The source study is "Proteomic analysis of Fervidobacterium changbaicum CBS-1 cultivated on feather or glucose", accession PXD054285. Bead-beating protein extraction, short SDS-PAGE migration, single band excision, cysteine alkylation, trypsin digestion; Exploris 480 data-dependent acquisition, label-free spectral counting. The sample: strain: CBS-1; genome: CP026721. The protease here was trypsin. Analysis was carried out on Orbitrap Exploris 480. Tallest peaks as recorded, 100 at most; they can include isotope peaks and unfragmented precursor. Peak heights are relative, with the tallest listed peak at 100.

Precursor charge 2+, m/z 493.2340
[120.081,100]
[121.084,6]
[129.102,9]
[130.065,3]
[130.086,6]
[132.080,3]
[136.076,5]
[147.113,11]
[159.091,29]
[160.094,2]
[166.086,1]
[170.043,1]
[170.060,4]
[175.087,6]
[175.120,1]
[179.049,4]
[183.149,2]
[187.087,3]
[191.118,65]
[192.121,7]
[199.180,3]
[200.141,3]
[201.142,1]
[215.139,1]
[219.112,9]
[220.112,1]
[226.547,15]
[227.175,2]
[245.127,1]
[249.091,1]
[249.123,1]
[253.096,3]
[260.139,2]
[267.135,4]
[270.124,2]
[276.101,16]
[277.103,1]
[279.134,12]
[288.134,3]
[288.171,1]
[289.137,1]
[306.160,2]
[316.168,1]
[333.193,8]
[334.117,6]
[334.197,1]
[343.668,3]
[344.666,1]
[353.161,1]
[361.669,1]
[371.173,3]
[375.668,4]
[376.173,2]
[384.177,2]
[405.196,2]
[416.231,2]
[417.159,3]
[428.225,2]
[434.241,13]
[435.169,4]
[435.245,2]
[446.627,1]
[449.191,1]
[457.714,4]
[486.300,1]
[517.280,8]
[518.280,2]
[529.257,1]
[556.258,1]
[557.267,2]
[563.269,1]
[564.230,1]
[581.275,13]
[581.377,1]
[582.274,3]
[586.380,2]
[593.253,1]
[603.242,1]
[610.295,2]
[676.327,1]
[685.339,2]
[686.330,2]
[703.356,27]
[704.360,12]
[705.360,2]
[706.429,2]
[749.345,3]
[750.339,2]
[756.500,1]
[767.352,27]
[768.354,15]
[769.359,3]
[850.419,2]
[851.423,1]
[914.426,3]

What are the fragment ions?
147.113 y1, 333.193 y2, 434.241 y3, 581.275 y4, 767.352 y5, 384.177 y5(2+), 914.426 y6, 457.714 y6(2+), 219.112 b2, 405.196 b3, 129.102 y1-18, 130.086 y1-17, 316.168 y2-17, 416.231 y3-18, 517.280 y4-64, 563.269 y4-18, 703.356 y5-64, 749.345 y5-18, 750.339 y5-17, 375.668 y5-17(2+), 191.118 a2, 249.091 M[+15.9949]T internal, 260.139 TW-28 internal, 270.124 TW-18 internal, 288.134 TW internal, 417.159 WM[+15.9949]T-18 internal, 435.169 WM[+15.9949]T internal, 120.081 F immonium, 159.091 W immonium, 121.084 F immonium+i, 160.094 W immonium+i, 192.121 a2+i, 289.137 TW internal+i, 334.197 y2+i, 376.173 y5-17(2+)+i, 435.245 y3+i, 518.280 y4-64+i, 582.274 y4+i, 704.360 y5-64+i, 705.360 y5-64+2i, 768.354 y5+i, 769.359 y5+2i

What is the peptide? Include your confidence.
AFWM[+15.9949]TWK
ID confidence: secure, 99%

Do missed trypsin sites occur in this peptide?
Zero.